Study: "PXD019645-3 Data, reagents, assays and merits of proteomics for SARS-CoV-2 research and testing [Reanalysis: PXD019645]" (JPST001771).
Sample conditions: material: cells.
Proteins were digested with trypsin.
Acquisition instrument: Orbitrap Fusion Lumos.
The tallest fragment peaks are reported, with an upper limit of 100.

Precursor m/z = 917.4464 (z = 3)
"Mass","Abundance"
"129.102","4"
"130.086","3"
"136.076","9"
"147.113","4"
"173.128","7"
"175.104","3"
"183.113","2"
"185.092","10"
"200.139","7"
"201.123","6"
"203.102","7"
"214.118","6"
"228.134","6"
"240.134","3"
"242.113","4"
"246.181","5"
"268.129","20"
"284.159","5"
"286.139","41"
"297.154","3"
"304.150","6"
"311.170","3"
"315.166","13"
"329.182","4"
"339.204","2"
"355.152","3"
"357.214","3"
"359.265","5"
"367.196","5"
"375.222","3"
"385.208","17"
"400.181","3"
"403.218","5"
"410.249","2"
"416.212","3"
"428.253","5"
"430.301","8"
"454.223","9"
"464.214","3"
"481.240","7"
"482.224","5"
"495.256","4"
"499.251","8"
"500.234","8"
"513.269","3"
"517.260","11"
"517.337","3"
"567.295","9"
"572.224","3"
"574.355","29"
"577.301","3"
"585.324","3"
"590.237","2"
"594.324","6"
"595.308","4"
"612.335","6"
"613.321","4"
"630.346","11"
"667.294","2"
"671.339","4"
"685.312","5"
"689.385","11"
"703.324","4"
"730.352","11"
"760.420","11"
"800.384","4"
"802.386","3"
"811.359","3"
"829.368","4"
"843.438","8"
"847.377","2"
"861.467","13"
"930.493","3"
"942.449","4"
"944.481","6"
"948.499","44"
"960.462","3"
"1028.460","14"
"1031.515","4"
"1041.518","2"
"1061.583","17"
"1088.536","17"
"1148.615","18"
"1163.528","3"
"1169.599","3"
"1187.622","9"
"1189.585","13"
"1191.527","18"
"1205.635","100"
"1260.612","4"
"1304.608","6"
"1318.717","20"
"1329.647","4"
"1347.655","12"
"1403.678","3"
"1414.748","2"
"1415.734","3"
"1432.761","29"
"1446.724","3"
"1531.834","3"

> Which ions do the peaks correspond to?
y4 567.30, y5 730.35, y6 843.44, y7 944.48, y8 1031.52, y9 1088.54, y10 1189.59, y11 1260.61, y12 1347.66, y13 1446.72, b6 671.34, b7 800.38, b9 1028.46, b10 1191.53, b11 1304.61, b12 1403.68, y12-H2O 1329.65, a10 1163.53, immonium Y 136.08

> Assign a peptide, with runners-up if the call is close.
KDGEQLENNYLVSATGSTLYTQYR 99%